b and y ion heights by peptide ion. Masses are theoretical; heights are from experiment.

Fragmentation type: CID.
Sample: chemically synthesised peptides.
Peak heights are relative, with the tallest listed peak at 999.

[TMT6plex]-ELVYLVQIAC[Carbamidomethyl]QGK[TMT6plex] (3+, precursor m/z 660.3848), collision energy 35
281.1815 29 y3^2
359.2128 29 b1
361.1968 159 y4^2
376.2757 362 y1
396.7154 101 y5^2
433.2972 999 y2
453.2574 130 y6^2
472.2969 14 b2
517.2867 159 y7^2
561.3558 376 y3
566.8209 14 y8^2
571.3653 145 b3
623.3630 391 y9^2
704.8947 72 y10^2
721.3864 579 y4
734.4286 116 b4
754.4288 29 y11^2
792.4235 594 y5
810.9709 87 y12^2
847.5127 246 b5
905.5076 101 y6
946.5811 275 b6
1033.5662 29 y7
1074.6396 203 b7
1187.7238 130 b8
1258.7609 116 b9

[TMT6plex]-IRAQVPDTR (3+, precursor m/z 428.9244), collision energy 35
175.1190 10 y1
276.1666 889 y2
399.2634 20 b5^2
488.2463 20 y4
505.3032 999 b7^2
555.8271 20 b8^2

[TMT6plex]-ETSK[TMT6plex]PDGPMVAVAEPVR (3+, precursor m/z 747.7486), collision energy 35
359.2128 40 b1
371.2401 80 y3
452.7788 100 b4^2
460.2605 10 b2
501.3052 10 b5^2
547.2925 20 b3
558.8187 999 b6^2
571.3198 20 y5
587.3294 30 b7^2
669.3477 10 y13^2
670.3882 30 y6
701.3760 80 b9^2
741.4254 30 y7
750.9103 20 b10^2
786.4288 100 b11^2
835.9630 100 b12^2
840.4938 20 y8
871.4816 90 b13^2
891.4927 10 y15^2
904.5504 30 b4
936.0029 210 b14^2
942.0165 70 y16^2
1034.0635 40 b16^2
1068.5870 20 y10
1116.6301 20 b6
1125.6085 490 y11
1337.6882 50 y13

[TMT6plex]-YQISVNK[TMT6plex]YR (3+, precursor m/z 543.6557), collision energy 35
175.1190 166 y1
338.1823 48 y2
348.2237 48 y3^2
393.2336 143 b1
405.2452 48 y4^2
454.7794 48 y5^2
498.2954 238 y6^2
521.2921 428 b2
554.8375 119 y7^2
618.8668 404 y8^2
634.3762 190 b3
646.3923 761 b7^2
695.4402 24 y3
721.4082 214 b4
727.9240 999 b8^2
809.4831 48 y4
820.4766 95 b5
908.5515 24 y5
934.5195 48 b6
995.5836 71 y6
1108.6676 24 y7

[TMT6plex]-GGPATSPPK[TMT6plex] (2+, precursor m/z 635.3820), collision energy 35
287.1917 100 b1
344.2131 170 b2
376.2757 480 y1
415.2527 20 y6^2
441.2659 30 b3
463.7791 20 y7^2
473.3285 250 y2
492.2898 20 y8^2
512.3030 200 b4
570.3813 999 y3
613.3507 829 b5
657.4133 400 y4
700.3827 689 b6
758.4610 190 y5
797.4355 20 b7
829.4981 40 y6
894.4882 10 b8
926.5508 190 y7
983.5723 90 y8

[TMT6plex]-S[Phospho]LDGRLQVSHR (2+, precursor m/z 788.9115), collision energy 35
312.1779 20 y2
397.1686 20 b1
399.2099 30 y3
448.2647 10 y7^2
476.7754 40 y8^2
498.2783 20 y4
534.2889 10 y9^2
589.8102 10 b8^2
590.8309 30 y10^2
625.2796 260 b3
626.3369 100 y5
633.3262 10 b9^2
682.3010 20 b4
701.8557 50 b10^2
739.4210 999 y6
838.4022 20 b5
951.4862 20 b6
952.5435 450 y8
1067.5704 20 y9
1178.6132 30 b8
1180.6545 20 y10
1402.7041 50 b10

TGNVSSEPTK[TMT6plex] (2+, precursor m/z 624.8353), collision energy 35
273.1194 50 b3
372.1878 90 b4
376.2757 50 y1
395.7290 10 y5^2
459.2198 50 b5
477.3234 30 y2
488.7793 20 y7^2
546.2518 50 b6
574.3762 999 y3
675.2944 270 b7
703.4188 130 y4
772.3472 20 b8
790.4508 180 y5
873.3948 20 b9
877.4828 300 y6
976.5513 30 y7

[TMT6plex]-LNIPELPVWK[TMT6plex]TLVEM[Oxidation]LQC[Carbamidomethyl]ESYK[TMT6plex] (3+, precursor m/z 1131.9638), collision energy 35
376.2757 118 y1
457.2972 235 b2
570.3813 353 b3
626.3711 118 y3
755.4137 118 y4
796.4766 118 b5
825.0132 176 b10^2
909.5607 176 b6
915.4443 176 y5
932.0790 235 b12^2
981.6133 529 b13^2
1043.5029 176 y6
1046.1345 235 b14^2
1052.0652 59 y13^2
1105.6819 59 b8
1119.6522 118 b15^2
1145.1049 59 y14^2
1156.5870 59 y7
1176.1943 176 b16^2
1240.2235 176 b17^2
1243.1654 294 y16^2
1299.7074 118 y17^2
1303.6224 118 y8
1384.7601 59 b19^2
1412.7551 999 y19^2
1428.2762 59 b20^2
1432.6649 176 y9
1469.2971 59 y20^2
1509.8079 118 b21^2
1531.7334 118 y10
1745.8651 59 y12